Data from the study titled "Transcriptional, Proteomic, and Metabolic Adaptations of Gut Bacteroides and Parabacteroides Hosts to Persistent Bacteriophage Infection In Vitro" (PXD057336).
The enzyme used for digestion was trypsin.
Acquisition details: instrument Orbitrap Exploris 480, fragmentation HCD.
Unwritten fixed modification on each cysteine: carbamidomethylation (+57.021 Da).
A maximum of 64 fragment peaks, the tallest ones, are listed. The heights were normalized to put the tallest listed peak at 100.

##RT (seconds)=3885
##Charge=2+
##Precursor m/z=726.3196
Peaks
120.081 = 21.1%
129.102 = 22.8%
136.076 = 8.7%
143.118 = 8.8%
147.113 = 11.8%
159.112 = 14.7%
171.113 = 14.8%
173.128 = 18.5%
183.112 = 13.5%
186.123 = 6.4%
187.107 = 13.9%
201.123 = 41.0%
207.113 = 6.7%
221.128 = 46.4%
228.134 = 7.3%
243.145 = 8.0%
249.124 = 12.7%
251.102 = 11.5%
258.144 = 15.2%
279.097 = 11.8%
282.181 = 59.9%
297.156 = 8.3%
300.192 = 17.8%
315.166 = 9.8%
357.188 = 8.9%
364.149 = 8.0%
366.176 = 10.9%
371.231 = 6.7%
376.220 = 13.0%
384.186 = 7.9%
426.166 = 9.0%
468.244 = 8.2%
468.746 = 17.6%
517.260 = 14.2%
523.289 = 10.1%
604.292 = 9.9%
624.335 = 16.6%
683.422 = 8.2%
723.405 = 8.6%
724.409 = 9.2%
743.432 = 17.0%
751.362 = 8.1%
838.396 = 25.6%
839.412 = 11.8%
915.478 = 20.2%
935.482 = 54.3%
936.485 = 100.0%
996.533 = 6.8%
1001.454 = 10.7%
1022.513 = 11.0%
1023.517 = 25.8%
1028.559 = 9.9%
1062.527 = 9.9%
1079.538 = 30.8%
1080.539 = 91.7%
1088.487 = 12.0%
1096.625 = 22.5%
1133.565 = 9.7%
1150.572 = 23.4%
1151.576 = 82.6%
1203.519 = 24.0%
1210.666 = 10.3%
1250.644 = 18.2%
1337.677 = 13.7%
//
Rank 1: TFDSYSFSPDGTK
Assignment confidence: near certain
PTMs: none; Chemical formula: C65H90N14O24; Theoretical neutral mass: 1450.6252 Da; Explained intensity: 19%; Bond coverage: 8 of 12; Observed mass: 1450.625 Da; Order not shown by the fragments: T1-F2, P9-T12
Fragment matches: 221.13 is a2, 838.40 is y8, 1203.52 is y11, 129.10 is y1-H2O, 120.08 is Imm-F, 517.26 is y5, 249.12 is b2, 1088.49 is y10, 147.11 is y1, 1001.45 is y9, 604.29 is y6, 136.08 is Imm-Y, 751.36 is y7, 364.15 is b3
Probable second peptide in the scan: ISVAGSPDVTFTQK/2 at m/z 725.38, with 201.12 is b2, 300.19 is b3, 371.23 is b4, 376.22 is y3, 523.29 is y4, 624.34 is y5, 723.41 is y6, 935.48 is y8, 1022.51 is y9, 1079.54 is y10, 1150.57 is y11